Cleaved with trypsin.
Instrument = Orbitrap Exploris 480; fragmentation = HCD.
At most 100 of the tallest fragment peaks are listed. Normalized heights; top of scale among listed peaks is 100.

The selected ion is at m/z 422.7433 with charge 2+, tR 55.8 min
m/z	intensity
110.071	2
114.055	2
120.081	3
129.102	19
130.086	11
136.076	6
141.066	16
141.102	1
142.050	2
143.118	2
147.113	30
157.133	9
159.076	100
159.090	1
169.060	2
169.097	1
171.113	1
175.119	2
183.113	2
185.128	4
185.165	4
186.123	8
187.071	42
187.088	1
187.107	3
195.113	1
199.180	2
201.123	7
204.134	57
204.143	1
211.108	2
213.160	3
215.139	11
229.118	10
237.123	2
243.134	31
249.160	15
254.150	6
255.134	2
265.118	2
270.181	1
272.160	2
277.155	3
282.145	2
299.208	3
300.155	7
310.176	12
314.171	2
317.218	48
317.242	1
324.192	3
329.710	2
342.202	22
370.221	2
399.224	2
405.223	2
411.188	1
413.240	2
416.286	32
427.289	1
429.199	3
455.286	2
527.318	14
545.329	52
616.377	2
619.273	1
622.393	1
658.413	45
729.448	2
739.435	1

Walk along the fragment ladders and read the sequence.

The precursor ion at m/z 422.7433 carries charge 2+, so its neutral mass is 843.472 Da.

Take water plus a proton (19.018) as the start and read the y series from the C-terminus:
y1 147.113: +128.095 = K
y2 204.134: +57.021 = G
y3 317.218: +113.084 = L/I
y4 416.286: +99.068 = V
y5 545.329: +129.043 = E
y6 658.413: +113.084 = L/I
y7 729.448: +71.035 = A
What remains between the final y ion and the whole peptide (MH+)? 115.03 = D

b series, reading in from the N-terminus, initial value a proton (1.007):
b? 187.071: +186.064 = a gap consistent with W, or A + D, or E + G
b? 300.155: +113.084 = L/I
b? 429.199: +129.044 = E

The peptide DALEVLGK is the match, with a theoretical mass of 843.470 Da. The ladders do not distinguish L from I.

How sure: 99%
Marked peaks: 129.10 = y1-H2O, 130.09 = y1-NH3, 143.12 = int. LG-CO, 147.11 = y1, 157.13 = int. AL-CO, 159.08 = a2, 169.06 = b2-H2O, 171.11 = int. LG, 185.13 = int. AL, 185.17 = int. VL-CO, 186.12 = y2-H2O, 187.07 = b2, 187.11 = y2-NH3, 201.12 = int. EV-CO, 204.13 = y2, 211.11 = int. EV-H2O, 213.16 = int. VL, 215.14 = int. LE-CO, 229.12 = int. EV, 243.13 = int. LE, 270.18 = int. VLG, 272.16 = a3, 282.15 = b3-H2O, 299.21 = y3-H2O, 300.16 = b3, 314.17 = int. ALE, 317.22 = y3, 324.19 = int. LEV-H2O, 329.71 = y6++, 342.20 = int. LEV, 399.22 = int. EVLG, 411.19 = b4-H2O, 413.24 = int. ALEV, 416.29 = y4, 429.20 = b4, 455.29 = int. LEVL, 527.32 = y5-H2O, 545.33 = y5, 658.41 = y6, 729.45 = y7